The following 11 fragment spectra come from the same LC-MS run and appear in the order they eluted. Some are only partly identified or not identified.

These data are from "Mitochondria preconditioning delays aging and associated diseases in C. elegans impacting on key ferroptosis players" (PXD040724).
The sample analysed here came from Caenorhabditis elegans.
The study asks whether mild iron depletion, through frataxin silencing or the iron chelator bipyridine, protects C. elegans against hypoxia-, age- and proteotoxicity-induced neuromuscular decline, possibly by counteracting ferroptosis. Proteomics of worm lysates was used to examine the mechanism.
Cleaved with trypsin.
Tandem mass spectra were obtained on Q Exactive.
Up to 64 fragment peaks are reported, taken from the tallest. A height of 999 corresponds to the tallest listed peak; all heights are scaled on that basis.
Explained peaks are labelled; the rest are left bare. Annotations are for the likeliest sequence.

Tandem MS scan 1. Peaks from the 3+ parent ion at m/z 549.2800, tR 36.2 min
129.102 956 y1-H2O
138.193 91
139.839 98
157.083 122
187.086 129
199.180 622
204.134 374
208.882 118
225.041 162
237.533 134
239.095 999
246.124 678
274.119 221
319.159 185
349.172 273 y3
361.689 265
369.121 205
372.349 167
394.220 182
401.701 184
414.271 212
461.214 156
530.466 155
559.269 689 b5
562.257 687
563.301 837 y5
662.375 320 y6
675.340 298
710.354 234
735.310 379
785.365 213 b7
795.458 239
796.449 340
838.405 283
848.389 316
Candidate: KATEEPEQAVTISDK
Match confidence: 0.90
PTMs: none | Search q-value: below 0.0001

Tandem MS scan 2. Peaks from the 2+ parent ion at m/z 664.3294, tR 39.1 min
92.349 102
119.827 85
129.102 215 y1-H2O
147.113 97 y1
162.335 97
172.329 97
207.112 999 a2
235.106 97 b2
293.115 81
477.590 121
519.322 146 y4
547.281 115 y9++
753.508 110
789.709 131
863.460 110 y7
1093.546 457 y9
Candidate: SFTETNEPFKK
Match confidence: 0.90
PTMs: none | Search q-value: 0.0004

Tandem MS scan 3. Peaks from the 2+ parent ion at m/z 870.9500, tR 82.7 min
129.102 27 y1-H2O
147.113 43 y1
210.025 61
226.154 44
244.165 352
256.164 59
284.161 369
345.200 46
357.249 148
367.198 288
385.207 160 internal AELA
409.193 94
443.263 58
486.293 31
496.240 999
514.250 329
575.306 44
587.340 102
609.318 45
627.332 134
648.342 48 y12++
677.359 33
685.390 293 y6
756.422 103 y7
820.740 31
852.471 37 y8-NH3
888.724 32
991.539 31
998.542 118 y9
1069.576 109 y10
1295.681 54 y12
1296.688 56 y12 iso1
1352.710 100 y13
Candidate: VTSTGPEAELAPIEQAK
Match confidence: 0.90
PTMs: none | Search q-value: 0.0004

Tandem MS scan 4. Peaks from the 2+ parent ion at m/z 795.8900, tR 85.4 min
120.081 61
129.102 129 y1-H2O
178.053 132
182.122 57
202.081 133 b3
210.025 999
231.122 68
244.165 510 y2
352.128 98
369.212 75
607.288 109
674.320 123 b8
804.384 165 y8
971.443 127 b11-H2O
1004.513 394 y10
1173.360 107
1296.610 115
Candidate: SGGASNLSIAMSGVDPK
Match confidence: 0.90
PTMs: none | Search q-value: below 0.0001

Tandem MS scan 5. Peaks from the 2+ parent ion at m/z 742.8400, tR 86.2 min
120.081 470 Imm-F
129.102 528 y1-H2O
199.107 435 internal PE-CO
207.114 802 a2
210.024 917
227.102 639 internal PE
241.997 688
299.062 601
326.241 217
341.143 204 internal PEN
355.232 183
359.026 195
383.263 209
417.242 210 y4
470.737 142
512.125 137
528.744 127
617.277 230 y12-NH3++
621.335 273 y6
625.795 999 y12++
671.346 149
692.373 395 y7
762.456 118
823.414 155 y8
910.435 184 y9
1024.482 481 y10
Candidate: SFPENSMAGFAQAK
Match confidence: 0.90
PTMs: none | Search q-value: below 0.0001

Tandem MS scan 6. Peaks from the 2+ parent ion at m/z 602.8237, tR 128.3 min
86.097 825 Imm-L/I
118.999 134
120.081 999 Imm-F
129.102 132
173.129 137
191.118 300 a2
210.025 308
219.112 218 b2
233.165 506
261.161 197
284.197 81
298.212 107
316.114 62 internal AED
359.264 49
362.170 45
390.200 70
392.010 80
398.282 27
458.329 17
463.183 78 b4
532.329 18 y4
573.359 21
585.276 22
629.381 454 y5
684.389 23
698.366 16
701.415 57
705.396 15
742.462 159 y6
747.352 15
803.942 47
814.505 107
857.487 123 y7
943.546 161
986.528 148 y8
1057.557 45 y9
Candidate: FAEDLPLMLR
Match confidence: 0.99
PTMs: none | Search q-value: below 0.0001

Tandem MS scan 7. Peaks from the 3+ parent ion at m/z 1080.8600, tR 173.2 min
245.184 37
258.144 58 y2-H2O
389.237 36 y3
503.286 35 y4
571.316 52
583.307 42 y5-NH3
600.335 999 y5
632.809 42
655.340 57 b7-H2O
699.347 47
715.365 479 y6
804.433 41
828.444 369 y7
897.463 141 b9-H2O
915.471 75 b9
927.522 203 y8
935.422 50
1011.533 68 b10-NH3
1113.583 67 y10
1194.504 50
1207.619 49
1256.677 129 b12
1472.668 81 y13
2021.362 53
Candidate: LGTISSNLELIDVYSYDEDDAVIDPNLEK
Match confidence: 0.90
PTMs: none | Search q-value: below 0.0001

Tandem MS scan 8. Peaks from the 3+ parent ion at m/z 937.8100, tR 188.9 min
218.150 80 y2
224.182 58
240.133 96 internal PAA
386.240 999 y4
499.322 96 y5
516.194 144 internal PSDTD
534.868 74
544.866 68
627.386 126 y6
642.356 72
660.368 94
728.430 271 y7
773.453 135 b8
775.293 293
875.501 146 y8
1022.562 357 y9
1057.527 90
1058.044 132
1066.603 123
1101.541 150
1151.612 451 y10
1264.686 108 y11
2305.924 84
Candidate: LVTALAGFPSDTDMQIEFFTQLPAAK
Match confidence: 0.90
PTMs: none | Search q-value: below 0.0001

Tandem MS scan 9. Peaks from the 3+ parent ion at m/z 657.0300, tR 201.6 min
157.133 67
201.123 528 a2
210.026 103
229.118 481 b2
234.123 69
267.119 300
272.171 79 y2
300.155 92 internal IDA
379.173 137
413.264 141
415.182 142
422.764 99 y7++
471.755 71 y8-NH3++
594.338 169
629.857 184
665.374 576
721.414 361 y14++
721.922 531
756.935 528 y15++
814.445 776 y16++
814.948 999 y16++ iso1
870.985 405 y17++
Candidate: DLIDALAAGGLDFVLGRPR
Match confidence: 0.90
PTMs: none | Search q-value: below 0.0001

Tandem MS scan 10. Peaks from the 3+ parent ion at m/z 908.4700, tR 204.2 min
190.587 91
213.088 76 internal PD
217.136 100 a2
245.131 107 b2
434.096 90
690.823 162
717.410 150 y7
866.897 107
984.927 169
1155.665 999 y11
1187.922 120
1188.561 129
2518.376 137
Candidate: MIYFESIANPTMAVPDILGTIEVAK
Match confidence: 0.60

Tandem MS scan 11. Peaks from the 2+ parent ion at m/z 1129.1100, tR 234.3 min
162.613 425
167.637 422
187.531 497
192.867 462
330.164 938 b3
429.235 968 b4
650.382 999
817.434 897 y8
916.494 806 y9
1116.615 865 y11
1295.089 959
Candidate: [Acetyl]-SSIVVGSGVLAETVVGLLC[Carbamidomethyl]AAGR
Match confidence: 0.60